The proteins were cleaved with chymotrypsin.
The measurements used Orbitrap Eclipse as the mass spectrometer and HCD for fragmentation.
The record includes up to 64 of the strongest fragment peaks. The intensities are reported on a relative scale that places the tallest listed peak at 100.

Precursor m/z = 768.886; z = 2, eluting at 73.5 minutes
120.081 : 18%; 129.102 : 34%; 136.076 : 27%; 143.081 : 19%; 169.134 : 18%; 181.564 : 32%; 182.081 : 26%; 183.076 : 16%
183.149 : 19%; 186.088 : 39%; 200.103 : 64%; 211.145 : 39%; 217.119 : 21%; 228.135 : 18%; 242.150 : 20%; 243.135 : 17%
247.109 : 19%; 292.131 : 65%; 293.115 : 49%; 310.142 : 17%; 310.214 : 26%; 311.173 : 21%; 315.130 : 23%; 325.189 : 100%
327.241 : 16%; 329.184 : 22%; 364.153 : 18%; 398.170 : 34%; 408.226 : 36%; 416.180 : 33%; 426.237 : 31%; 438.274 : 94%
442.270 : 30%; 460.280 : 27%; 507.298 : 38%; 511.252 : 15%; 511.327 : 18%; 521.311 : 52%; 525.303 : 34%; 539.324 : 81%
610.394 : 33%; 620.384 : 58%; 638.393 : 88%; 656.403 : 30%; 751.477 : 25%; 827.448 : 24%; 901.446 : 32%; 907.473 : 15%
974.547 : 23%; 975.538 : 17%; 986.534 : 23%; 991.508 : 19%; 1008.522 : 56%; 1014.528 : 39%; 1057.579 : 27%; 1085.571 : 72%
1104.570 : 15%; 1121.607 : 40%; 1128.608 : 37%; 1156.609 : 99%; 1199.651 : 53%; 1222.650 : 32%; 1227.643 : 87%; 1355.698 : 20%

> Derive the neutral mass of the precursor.
The calculation (m/z − 1.00728) × 2 returns 1535.757 Da.

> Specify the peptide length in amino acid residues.
Residue count: 14.

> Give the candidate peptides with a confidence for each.
[Acetyl]-SGQTLTDRIAAAQY
Conf.: 99%
Also possible: n/a

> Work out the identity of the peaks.
136.076  imm Y
182.081  y1
292.131  y2-H2O
293.115  y2-NH3
310.142  y2
315.130  b3
364.153  y3-NH3
398.170  b4-H2O
416.180  b4
511.252  b5-H2O
901.446  b8
907.473  y8
986.534  a9
991.508  y9-NH3
1008.522  y9
1014.528  b9
1085.571  b10
1104.570  y10-NH3
1121.607  y10
1128.608  a11
1156.609  b11
1199.651  a12
1222.650  y11
1227.643  b12
1355.698  b13

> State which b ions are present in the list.
b3, b4, b8, b9, b10, b11, b12 and b13.

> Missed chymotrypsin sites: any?
1, located after L5.